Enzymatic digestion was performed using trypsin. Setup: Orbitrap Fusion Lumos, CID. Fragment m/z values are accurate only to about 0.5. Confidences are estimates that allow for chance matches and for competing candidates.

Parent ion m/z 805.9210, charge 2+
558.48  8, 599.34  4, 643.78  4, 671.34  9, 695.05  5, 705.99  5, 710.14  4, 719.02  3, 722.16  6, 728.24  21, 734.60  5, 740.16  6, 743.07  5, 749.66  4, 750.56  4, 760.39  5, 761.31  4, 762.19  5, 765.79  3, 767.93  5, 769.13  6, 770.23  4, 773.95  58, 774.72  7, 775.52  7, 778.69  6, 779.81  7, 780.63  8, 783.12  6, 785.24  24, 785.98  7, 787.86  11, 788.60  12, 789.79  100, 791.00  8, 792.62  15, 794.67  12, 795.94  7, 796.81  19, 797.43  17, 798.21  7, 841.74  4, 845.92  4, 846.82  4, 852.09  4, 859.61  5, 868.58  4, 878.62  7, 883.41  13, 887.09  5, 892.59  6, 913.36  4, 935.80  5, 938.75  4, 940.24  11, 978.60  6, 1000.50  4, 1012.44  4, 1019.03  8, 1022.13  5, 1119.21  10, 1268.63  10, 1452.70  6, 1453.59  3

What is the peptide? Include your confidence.
1. [TMT6plex]-ITNIPDEYFNR (very strong, 98%)

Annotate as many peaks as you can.
599.34 = y4, 671.34 = b4, 728.24 = y5, 796.81 = precursor-H2O(2+), 883.41 = b6, 940.24 = y7, 1012.44 = b7, 1268.63 = y10

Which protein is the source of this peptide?
Lumican (Lum, P51886), residues 217 to 227.

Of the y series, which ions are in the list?
y4, y5, y7 and y10.

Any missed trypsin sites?
No site was missed.